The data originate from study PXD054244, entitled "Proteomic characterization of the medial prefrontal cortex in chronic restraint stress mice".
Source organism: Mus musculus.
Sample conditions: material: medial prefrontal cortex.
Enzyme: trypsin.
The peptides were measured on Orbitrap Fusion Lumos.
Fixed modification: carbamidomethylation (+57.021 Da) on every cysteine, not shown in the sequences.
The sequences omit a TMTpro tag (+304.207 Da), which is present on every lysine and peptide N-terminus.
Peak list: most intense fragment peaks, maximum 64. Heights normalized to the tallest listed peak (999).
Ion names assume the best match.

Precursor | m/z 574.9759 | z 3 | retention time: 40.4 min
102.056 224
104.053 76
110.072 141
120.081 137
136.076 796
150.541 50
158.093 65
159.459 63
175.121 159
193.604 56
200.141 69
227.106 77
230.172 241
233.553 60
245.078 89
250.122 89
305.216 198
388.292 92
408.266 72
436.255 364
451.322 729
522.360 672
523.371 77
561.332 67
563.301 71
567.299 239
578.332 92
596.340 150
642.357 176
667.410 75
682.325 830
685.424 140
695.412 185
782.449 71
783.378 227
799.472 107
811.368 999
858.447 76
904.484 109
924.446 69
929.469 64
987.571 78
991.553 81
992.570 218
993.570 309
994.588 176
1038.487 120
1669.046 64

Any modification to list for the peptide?
No, nothing to report.

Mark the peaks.
imm. E	102.056
imm. M	104.053
imm. Y	136.076
DE internal	245.078
whole tag	305.216
a1	408.266
b1	436.255
y1	451.322
y2	522.360
b2	567.299
y3-H2O	667.410
b3	682.325
y3	685.424
y4-NH3	782.449
a4	783.378
y4	799.472
b4	811.368
b5	924.446
b6	1038.487

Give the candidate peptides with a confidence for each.
MMDEINYAK, probability 99%
Likely co-fragmented peptide: GFSVVADTPELQR, 3+, precursor 574.98. Ions: y1 175.121, b3 596.340, y5 642.357, b4 695.412, y8 929.469